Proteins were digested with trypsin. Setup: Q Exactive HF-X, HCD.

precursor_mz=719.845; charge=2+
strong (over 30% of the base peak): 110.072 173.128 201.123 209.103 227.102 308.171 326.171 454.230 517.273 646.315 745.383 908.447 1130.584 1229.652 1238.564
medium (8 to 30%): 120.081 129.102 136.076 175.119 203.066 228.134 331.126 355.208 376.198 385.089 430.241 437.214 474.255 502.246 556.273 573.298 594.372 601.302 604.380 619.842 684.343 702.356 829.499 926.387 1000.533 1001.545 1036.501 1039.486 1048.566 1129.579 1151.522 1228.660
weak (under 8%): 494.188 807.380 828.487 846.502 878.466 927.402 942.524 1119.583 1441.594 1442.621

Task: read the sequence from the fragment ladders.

Neutral precursor mass: 1437.675 Da, from m/z 719.845 at charge 2+.

y ladder, starting at 19.018 for water plus a proton, read from the C-terminus:
y1 175.119: +156.101 = R
y? 430.241: +255.122 = a gap (residues unknown)
y? 517.273: +87.032 = S
y? 646.315: +129.042 = E
y? 745.383: +99.068 = V
y? 908.447: +163.064 = Y
y? 1036.501: +128.054 = Q
y? 1151.522: +115.021 = D
y? 1238.564: +87.042 = S
From the final y ion to the full peptide (MH+): 200.12 = possibly L/I + S, or T + V

Reading, N- to C-terminus: [200.12 Da]SDQYVES[255.122 Da]R (unresolved stretches are given as masses).

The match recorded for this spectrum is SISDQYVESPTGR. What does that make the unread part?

SI accounts for the 200.12 gap (calc. 200.116).
PTG accounts for the 255.122 gap (calc. 255.122).
Whole peptide: calculated 1437.674 Da, measured 1437.675.

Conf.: 99%
Identified fragments: 136.08 imm. Y, 173.13 a2, 175.12 y1, 201.12 b2, 331.13 SDQ internal, 430.24 y4, 494.19 SDQY internal, 517.27 y5, 646.32 y6, 745.38 y7, 908.45 y8, 1036.50 y9, 1151.52 y10, 1238.56 y11
Probably mixed in: VNDEHPAYLASDEITTVRK [z=3] - 604.38 y5, 846.50 y7, 1039.49 b9, 1048.57 y9